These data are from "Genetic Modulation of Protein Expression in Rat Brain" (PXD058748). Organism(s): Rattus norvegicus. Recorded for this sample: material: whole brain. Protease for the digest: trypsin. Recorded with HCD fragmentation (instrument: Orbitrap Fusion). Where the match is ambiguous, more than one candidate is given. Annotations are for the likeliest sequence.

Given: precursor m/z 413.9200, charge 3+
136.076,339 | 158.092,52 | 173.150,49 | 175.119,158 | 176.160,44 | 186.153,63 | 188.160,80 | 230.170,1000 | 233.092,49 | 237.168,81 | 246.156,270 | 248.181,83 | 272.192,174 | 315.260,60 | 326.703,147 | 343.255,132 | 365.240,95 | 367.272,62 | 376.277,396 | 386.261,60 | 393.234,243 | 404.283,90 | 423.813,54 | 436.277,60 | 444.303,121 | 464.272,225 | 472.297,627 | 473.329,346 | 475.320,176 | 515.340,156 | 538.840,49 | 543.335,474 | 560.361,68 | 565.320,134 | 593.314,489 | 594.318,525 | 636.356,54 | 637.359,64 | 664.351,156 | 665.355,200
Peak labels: 376.277 (y1 +K[+229.1629]), 473.329 (y2 +P), 237.168 (y2(2+)), 560.361 (y3 +S), 343.255 (b1 +[+229.1629]-L), 472.297 (b2 +E), 543.335 (b3 +A), 315.260 (a1), 444.303 (a2), 515.340 (a3), 230.170 (whole tag)
What it could be:
  [+229.1629]-LEAHSPK[+229.1629] (prob. 0.98)
PTMs: a TMT 6/10/11-plex tag on the N-terminus and a TMT 6/10/11-plex tag on K7
Theoretical neutral mass: 1238.7389 Da
Share of listed intensity explained: 45%
Cleavages seen: 6 of 6
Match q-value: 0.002
Measured neutral mass: 1238.738 Da